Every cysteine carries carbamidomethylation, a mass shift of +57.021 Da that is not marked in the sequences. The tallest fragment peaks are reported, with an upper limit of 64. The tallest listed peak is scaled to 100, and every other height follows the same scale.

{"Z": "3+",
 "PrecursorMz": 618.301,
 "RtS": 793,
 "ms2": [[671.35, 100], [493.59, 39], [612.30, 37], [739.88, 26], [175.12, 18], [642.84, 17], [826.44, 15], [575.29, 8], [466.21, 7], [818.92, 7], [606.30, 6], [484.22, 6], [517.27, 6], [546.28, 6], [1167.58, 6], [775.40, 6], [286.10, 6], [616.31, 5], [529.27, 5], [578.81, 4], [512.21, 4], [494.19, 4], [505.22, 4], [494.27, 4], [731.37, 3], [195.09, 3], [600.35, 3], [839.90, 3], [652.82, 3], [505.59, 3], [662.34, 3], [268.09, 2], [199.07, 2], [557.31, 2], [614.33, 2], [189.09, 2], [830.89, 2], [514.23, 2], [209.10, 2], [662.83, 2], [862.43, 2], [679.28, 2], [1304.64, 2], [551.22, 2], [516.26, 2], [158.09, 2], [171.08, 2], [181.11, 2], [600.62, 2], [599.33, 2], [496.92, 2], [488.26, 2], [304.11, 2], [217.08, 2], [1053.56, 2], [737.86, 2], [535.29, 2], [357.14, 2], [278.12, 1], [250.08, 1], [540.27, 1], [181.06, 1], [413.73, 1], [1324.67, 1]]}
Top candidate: ESSAHGGASSRPISPAADR (99%)
Share of listed intensity explained: 77% | Bond coverage: 13 of 18 | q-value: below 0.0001 | Protein match: Septin-type G domain-containing protein (FUG_LOCUS355997, A0A2H3FXA9) | Position in protein: 306-324 | Neutral mass: 1851.881 Da
Identified fragments: y14(2+) at 671.35, precursor-18(3+) at 612.30, y15(2+) at 739.88, y1 at 175.12, y13(2+) at 642.84, y8 at 826.44, y18(3+) at 575.29, y17(2+) at 818.92, a5 at 484.22, y16(3+) at 517.27, y17(3+) at 546.28, y16(2+) at 775.40, b3-18 at 286.10, y6 at 616.31, y5 at 529.27, y11(2+) at 578.81, b5 at 512.21, b11-18(2+) at 505.22, y15-17(2+) at 731.37, int(HG) at 195.09, b18(2+) at 839.90, y14-18(2+) at 662.34, b2-18 at 199.07, y12(2+) at 614.33, a2 at 189.09, b18-18(2+) at 830.89, b11(2+) at 514.23, int(AH) at 209.10, y14-17(2+) at 662.83, y18(2+) at 862.43, b8-18 at 679.28, b6-18 at 551.22, y1-17 at 158.09, int(AH-28) at 181.11, b3 at 304.11, b2 at 217.08, b16-18(2+) at 737.86, y10(2+) at 535.29, b4-18 at 357.14, y8(2+) at 413.73, y14-17 at 1324.67

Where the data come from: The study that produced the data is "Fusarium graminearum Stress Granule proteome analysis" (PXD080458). Biological source: Fusarium graminearum. Protein cleavage by trypsin. Mass spectrometer: Q Exactive.